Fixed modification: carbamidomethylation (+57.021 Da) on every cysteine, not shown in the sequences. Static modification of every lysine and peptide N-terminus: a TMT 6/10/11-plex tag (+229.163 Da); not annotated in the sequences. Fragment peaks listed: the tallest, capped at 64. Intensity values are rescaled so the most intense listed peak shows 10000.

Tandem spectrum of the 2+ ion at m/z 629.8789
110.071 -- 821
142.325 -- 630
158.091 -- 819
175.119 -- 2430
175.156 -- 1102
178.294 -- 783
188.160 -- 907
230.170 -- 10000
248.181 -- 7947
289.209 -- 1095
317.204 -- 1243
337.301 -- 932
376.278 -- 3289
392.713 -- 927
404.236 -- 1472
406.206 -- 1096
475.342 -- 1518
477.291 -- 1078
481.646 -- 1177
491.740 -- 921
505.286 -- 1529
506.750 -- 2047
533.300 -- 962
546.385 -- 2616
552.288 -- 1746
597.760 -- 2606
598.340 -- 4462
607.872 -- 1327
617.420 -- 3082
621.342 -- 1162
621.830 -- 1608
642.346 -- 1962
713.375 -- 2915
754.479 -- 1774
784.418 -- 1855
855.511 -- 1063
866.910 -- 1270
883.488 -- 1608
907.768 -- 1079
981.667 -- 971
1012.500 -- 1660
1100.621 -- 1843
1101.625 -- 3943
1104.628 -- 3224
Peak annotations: y1+ +K 376.278, y2+ +V 475.342, y3+ +A 546.385, y4+ +A 617.420, y5+ +H 754.479, b1+ +S 317.204, b2+ +S 404.236, b3+ +T 505.286, b4+ +H 642.346, b5+ +A 713.375, b6+ +A 784.418, b6++ 392.713, b7+ +V 883.488, a1+ 289.209, a3+ 477.291, imm. H 110.071, cleaved tag 230.170
Candidates, best first:
1) SSTHAAVK, very high
Molecular formula: C49[13C]8H97N13[15N]2O16; Mass error: -1.1 ppm; Explained intensity: 44%; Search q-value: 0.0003; From protein: Nuclear mitotic apparatus protein 1 (Numa1, E9Q7G0); Location: 948-955; Taxon: Mus musculus; Measured neutral mass: 1257.743 Da; Order not fixed by the main ion series: none

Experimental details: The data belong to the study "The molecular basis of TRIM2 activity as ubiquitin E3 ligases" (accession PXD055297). The study's record names Homo sapiens and Mus musculus. Conditions of this sample: method: TMT isobaric labelling, high pH reversed-phase fractionation, nanoLC-MS/MS DDA; fraction: fraction 10. The peptides result from digestion with trypsin. Fragmentation type: HCD.